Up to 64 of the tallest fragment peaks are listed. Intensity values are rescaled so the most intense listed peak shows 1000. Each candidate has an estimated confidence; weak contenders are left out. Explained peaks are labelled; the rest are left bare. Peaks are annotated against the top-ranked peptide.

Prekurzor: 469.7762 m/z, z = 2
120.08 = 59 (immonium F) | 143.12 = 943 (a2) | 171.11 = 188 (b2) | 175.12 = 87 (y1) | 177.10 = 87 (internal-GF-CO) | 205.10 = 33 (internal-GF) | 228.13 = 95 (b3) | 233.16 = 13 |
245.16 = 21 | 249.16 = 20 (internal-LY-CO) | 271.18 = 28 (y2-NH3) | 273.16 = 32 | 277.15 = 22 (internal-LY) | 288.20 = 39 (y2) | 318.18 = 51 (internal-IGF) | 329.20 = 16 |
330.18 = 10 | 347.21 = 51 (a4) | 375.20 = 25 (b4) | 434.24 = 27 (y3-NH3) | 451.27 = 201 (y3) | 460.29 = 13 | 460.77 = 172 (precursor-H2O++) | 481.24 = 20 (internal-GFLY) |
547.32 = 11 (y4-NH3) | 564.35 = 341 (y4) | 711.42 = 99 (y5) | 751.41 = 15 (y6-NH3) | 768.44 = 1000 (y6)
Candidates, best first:
  GIGFLYIR (99%)
Mods: none
Chemical formula: C46H71N11O10
Monoisotopic mass: 937.5385 Da
Precursor error: -0.7 ppm
Share of listed intensity explained: 97%
Backbone bonds with an ion: 6 of 7
Precursor neutral mass: 937.538 Da

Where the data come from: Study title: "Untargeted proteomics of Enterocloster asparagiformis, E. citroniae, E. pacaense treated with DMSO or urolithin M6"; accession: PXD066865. Experimental condition: material: cell lysate; treatment: vehicle (DMSO); time: 4 h. Digest: trypsin. Note that the instrument was Orbitrap Fusion.